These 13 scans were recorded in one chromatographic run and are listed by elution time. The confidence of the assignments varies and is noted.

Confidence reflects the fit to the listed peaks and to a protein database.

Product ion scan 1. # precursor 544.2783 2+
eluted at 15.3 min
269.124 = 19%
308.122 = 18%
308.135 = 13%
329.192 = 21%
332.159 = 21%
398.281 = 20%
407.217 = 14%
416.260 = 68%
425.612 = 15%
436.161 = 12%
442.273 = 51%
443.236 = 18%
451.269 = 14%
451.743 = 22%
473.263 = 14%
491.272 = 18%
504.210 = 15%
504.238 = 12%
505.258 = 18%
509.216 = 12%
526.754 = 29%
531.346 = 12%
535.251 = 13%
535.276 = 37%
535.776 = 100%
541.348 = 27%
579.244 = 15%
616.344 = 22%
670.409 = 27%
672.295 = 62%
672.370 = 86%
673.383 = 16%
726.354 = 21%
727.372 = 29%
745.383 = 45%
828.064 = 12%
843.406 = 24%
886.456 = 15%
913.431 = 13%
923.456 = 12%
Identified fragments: 416.260 -> y4, 616.344 -> y6 +AE, 745.383 -> y7 +E, 672.295 -> b5, 913.431 -> b8 +LGA, 727.372 -> y7-H2O, 535.276 -> precursor-H2O^2
Best match: E(cam)REAELGAR (confidence 30%)

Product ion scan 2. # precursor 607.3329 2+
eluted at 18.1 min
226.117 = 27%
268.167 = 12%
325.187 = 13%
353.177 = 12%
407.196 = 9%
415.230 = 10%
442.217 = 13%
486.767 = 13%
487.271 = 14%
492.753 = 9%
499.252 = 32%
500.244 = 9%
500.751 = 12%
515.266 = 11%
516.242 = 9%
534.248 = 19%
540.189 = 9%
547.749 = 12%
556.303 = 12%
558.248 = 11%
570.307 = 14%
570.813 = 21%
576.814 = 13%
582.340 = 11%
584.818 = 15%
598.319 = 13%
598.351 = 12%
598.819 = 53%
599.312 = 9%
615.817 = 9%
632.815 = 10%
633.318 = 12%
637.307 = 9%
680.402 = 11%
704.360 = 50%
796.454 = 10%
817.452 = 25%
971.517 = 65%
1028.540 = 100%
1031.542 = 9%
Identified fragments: 534.248 -> y5, 633.318 -> y6 +V, 704.360 -> y7 +A, 817.452 -> y8 +L, 971.517 -> y10 +PG, 1028.540 -> y11 +G, 680.402 -> b7, 516.242 -> y5-H2O, 226.117 -> b2-NH3, 598.319 -> precursor-H2O^2, 598.819 -> precursor-NH3^2, 268.167 -> internal PGL, 325.187 -> internal GPGL
Best match: (cam)-KGPGLAVQSGDK (confidence 90%)
Formula: C51H88N16O18
Backbone bonds with an ion: 6 of 11
Residues the ladder does not order: P3-G4, Q8-K12

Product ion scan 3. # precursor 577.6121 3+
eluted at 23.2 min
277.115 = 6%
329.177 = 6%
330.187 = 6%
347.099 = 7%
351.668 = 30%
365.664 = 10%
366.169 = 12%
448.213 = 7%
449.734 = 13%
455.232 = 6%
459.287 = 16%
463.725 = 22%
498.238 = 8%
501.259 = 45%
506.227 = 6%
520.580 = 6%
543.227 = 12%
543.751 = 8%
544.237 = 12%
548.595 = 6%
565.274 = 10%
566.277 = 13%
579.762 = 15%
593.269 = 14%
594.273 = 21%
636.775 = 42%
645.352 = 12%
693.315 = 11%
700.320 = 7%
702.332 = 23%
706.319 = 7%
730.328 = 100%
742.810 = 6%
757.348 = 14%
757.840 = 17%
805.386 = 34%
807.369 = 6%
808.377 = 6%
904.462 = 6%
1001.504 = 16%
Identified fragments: 459.287 -> y4, 645.352 -> y6 +AD, 805.386 -> y7 +C(cam), 904.462 -> y8 +V, 1001.504 -> y9 +P, 501.259 -> y9^2, 506.227 -> b3 +(cam)-RYE, 593.269 -> b4 +S, 730.328 -> b5 +H, 365.664 -> b5^2, 463.725 -> b7^2 +PV, 543.751 -> b8^2 +C(cam), 636.775 -> b10^2 +AD, 693.315 -> b11^2 +L, 757.348 -> b12^2 +Q, 329.177 -> y3-NH3, 565.274 -> a4, 702.332 -> a5, 347.099 -> internal C(cam)AD
Best match: (cam)-RYESHPVC(cam)ADLQAK (confidence 65%)

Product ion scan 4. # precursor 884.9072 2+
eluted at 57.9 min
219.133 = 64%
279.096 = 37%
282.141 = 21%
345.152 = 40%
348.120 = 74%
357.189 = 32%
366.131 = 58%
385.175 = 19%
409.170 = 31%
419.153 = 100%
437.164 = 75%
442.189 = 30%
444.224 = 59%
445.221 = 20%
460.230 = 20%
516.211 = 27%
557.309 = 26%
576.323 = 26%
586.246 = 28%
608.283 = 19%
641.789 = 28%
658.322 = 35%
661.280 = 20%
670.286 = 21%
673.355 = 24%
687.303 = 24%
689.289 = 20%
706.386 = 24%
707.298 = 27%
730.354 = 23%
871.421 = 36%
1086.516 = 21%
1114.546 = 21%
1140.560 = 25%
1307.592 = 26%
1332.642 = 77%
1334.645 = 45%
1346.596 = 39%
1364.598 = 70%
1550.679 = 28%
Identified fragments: 219.133 -> y2 +TV, 1332.642 -> y14, 279.096 -> b2 +YD, 366.131 -> b3 +S, 437.164 -> b4 +A, 1307.592 -> b14, 1364.598 -> b15 +G, 1550.679 -> b16 +W, 444.224 -> y4-H2O, 557.309 -> y5-H2O, 348.120 -> b3-H2O, 419.153 -> b4-H2O, 516.211 -> b5-H2O, 1346.596 -> b15-H2O, 409.170 -> a4, 357.189 -> internal LGW, 385.175 -> internal PATD
Best match: YDSAPATDGSGTALGWTV (confidence 85%)
Formula: C77H113N19O29
Backbone bonds with an ion: 6 of 17
Residues the ladder does not order: Y1-D2, P5-L14, T17-V18

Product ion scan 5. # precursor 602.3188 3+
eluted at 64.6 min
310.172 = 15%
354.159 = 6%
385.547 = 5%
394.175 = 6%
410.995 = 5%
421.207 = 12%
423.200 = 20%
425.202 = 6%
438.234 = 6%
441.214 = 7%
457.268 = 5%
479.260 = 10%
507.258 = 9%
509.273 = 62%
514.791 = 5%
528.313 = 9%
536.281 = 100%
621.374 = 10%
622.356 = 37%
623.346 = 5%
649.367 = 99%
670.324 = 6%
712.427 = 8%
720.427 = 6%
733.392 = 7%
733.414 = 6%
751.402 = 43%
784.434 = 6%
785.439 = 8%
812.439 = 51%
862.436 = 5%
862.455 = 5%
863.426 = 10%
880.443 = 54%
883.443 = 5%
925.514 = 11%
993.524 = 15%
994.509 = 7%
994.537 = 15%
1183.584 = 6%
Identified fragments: 310.172 -> y2 +YK, 438.234 -> y3 +Q, 509.273 -> y4 +A, 622.356 -> y5 +I, 751.402 -> y6 +E, 880.443 -> y7 +E, 993.524 -> y8 +I, 423.200 -> b3 +(cam)-LHD, 536.281 -> b4 +L, 649.367 -> b5 +L, 812.439 -> b6 +Y, 925.514 -> b7 +I, 1183.584 -> b9 +EE, 421.207 -> y3-NH3, 733.392 -> y6-H2O, 862.436 -> y7-H2O, 863.426 -> y7-NH3, 621.374 -> a5, 784.434 -> a6, 479.260 -> internal HDLL
Best match: (cam)-LHDLLYIEEIAQYK (confidence 60%) or LH(cam)DLLYIEEIAQYK (confidence 10%)

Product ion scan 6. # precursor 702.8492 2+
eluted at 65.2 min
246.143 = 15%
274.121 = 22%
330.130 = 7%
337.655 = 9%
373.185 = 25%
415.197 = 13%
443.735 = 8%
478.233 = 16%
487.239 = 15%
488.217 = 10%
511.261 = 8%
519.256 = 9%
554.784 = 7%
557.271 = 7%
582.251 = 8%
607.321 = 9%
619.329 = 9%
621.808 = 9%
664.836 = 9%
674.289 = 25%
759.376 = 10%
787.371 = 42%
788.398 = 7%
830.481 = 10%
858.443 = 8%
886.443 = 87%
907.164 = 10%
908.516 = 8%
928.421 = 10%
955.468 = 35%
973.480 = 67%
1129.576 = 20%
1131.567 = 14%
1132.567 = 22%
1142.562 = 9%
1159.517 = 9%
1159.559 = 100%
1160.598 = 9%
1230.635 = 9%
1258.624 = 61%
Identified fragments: 246.143 -> y2 +VQ, 519.256 -> y4 +SW, 373.185 -> b3 +TRD, 488.217 -> b4 +D, 674.289 -> b5 +W, 787.371 -> b6 +L, 886.443 -> b7 +V, 973.480 -> b8 +S, 487.239 -> b8^2, 1159.559 -> b9 +W, 1258.624 -> b10 +V, 415.197 -> y3-NH3, 955.468 -> b8-H2O, 478.233 -> b8-H2O^2, 759.376 -> a6, 858.443 -> a7, 1131.567 -> a9, 1230.635 -> a10, 274.121 -> internal SW
Best match: TRDDWLVSWVQ (confidence 99%)
Formula: C64H93N17O19
Backbone bonds with an ion: 8 of 10
Residues the ladder does not order: T1-D3

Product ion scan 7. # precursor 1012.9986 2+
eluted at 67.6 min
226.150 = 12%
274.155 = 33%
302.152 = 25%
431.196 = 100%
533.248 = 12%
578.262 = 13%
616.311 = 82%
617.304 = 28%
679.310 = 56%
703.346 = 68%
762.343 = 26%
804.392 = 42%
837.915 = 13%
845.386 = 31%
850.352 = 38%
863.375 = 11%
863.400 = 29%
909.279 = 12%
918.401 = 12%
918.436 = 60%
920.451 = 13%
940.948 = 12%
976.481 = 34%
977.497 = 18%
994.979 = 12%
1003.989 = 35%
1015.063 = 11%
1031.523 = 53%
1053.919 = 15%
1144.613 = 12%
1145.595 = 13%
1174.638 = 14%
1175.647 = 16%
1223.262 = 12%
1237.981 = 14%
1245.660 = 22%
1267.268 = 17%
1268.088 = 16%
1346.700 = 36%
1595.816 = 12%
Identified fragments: 616.311 -> y5, 703.346 -> y6 +S, 804.392 -> y7 +T, 918.436 -> y8 +N, 1031.523 -> y9 +L, 1144.613 -> y10 +L, 1245.660 -> y11 +T, 1346.700 -> y12 +T, 302.152 -> b2 +(cam)-IM, 431.196 -> b3 +E, 578.262 -> b4 +F, 679.310 -> b5 +T, 762.343 -> b6-H2O, 863.400 -> b7-H2O, 976.481 -> b8-H2O, 274.155 -> a2, 1003.989 -> precursor-H2O^2
Best match: (cam)-IMEFTTTLLNTSPEGWK (confidence 70%)

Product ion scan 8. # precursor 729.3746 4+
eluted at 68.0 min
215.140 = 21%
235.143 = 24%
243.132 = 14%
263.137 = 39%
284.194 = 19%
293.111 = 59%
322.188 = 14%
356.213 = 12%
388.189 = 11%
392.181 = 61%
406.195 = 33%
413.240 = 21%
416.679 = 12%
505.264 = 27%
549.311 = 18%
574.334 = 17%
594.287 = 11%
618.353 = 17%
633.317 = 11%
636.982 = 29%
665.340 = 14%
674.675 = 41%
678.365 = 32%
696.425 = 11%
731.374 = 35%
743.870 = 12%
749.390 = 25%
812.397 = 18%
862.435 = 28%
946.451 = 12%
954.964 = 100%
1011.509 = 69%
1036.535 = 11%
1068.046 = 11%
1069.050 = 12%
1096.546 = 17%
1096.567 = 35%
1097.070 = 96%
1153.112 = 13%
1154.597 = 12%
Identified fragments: none made
Best match: unassigned

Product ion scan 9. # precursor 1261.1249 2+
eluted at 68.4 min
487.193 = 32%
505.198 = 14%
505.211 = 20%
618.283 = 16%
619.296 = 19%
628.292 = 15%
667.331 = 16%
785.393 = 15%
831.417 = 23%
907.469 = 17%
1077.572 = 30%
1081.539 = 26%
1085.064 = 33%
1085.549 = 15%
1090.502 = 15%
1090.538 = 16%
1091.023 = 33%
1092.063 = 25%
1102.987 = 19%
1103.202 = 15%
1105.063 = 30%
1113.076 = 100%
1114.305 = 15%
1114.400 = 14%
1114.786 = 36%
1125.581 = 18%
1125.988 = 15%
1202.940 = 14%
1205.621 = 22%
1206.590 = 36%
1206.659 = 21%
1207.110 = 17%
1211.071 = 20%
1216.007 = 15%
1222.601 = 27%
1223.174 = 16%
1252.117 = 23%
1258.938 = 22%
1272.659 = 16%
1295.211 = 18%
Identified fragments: 907.469 -> y7, 1077.572 -> y9 +GL, 1205.621 -> y11 +GA, 505.211 -> b4, 618.283 -> b5 +L, 831.417 -> b7 +NV, 487.193 -> b4-H2O, 1252.117 -> precursor-H2O^2
Best match: (cam)-SC(cam)TVLNVEGDALGAGLLQNYVDR (confidence 40%)

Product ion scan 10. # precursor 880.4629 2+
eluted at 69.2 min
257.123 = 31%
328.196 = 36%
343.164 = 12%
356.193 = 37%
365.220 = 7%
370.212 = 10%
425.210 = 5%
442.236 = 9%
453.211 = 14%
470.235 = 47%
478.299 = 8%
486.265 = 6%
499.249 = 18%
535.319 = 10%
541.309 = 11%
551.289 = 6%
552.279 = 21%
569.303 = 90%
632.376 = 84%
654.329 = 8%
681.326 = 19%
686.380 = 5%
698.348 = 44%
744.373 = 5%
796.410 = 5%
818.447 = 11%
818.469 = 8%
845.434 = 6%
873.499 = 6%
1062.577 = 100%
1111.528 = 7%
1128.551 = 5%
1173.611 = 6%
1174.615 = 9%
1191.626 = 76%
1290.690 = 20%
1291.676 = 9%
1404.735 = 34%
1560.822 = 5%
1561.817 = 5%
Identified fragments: 365.220 -> y3 +FAK, 478.299 -> y4 +L, 535.319 -> y5 +G, 632.376 -> y6 +P, 818.447 -> y7 +W, 1062.577 -> y9 +PF, 1191.626 -> y10 +E, 1290.690 -> y11 +V, 1404.735 -> y12 +N, 1560.822 -> y14 +GV, 257.123 -> b3 +(cam)-AAG, 356.193 -> b4 +V, 470.235 -> b5 +N, 569.303 -> b6 +V, 698.348 -> b7 +E, 1128.551 -> b10 +PFW, 1173.611 -> y10-H2O, 453.211 -> b5-NH3, 551.289 -> b6-H2O, 552.279 -> b6-NH3, 681.326 -> b7-NH3, 1111.528 -> b10-NH3, 328.196 -> a4, 541.309 -> a6, 343.164 -> internal NVE, 370.212 -> internal GVNV, 1174.615 -> y10-H2O+i, 1561.817 -> y14+i
Best match: (cam)-AAGVNVEPFWPGLFAK (confidence 60%)

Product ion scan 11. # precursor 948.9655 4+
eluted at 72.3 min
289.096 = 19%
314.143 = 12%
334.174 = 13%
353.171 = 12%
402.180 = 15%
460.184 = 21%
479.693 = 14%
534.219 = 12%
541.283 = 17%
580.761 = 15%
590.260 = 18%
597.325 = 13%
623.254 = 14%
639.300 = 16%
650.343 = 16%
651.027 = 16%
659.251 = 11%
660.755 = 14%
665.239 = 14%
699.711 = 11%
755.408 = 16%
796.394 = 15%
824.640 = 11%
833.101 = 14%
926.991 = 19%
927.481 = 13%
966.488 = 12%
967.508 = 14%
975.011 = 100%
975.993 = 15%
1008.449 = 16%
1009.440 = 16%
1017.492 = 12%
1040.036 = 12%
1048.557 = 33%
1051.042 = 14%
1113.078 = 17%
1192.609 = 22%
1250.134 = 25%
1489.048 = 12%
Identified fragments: 975.011 -> y18^2, 650.343 -> y18^3, 1048.557 -> y19^2 +F, 1192.609 -> y21^2 +C(cam)Q, 833.101 -> y22^3 +L, 966.488 -> y26^3, 460.184 -> b4, 623.254 -> b5 +Y, 1008.449 -> b9, 597.325 -> y11-NH3^2, 1040.036 -> y19-NH3^2, 402.180 -> internal LC(cam)Q
Best match: EMAQYASNITSVLC(cam)QFPSQQIANILDSHAATLNR at M+1 (confidence 40%) or EMAQYASN(deam)ITSVLC(cam)QFPSQQIANILDSHAATLNR (confidence 10%) or EMAQYASNITSVLC(cam)Q(deam)FPSQQIANILDSHAATLNR (confidence 10%)

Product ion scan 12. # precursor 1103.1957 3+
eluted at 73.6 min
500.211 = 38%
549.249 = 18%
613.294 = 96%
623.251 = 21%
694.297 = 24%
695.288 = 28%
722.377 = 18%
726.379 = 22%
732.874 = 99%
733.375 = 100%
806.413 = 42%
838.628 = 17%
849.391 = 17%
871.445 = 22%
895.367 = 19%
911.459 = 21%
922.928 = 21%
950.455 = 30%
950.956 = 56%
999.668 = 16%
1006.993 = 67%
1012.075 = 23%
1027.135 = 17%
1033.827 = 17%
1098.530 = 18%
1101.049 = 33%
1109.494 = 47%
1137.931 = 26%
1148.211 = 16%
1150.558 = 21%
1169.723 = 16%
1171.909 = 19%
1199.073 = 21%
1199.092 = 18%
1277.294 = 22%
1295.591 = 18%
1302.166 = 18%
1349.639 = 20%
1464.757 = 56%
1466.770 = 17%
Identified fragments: 500.211 -> y5, 613.294 -> y6 +L, 726.379 -> y7 +I, 911.459 -> y9 +AN, 1464.757 -> y14, 732.874 -> y14^2, 806.413 -> y15^2 +F, 950.455 -> y17^2 +C(cam)Q, 1006.993 -> y18^2 +L, 1150.558 -> y21^2 +TSV, 623.251 -> b5, 694.297 -> b6 +A, 895.367 -> b8 +SN, 1109.494 -> b10 +IT, 1295.591 -> b12 +SV, 549.249 -> internal LC(cam)QF, 733.375 -> y14^2+i, 950.956 -> y17^2+i
Best match: EMAQYASNITSVLC(cam)QFPSQQIANILDSHAA (confidence 90%)
Formula: C142H223N39O48S2
Backbone bonds with an ion: 13 of 29
Residues the ladder does not order: E1-Y5, S7-N8, S11-V12, C14-Q15, P17-I21, A22-N23, D26-A30

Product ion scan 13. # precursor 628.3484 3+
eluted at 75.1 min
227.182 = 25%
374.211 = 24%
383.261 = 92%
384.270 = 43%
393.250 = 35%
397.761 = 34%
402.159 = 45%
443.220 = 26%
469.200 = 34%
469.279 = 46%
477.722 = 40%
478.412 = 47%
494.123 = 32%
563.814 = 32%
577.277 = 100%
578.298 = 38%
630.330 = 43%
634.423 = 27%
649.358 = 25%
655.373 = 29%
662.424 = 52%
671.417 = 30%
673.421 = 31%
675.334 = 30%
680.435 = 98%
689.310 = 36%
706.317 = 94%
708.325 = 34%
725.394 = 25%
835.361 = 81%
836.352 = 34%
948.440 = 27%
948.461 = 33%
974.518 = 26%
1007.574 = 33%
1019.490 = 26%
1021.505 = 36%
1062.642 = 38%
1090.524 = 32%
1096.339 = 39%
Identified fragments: 577.277 -> y4, 706.317 -> y5 +E, 835.361 -> y6 +E, 948.440 -> y7 +L, 1019.490 -> y8 +A, 1090.524 -> y9 +A, 383.261 -> b3 +(cam)-LVL, 680.435 -> b6 +PSL, 662.424 -> b6-H2O
Best match: (cam)-LVLPSLLAALEEESWR (confidence 75%)

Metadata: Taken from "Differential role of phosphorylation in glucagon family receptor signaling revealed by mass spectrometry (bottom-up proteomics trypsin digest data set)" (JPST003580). Biological source: Homo sapiens. Cleavage enzyme: trypsin.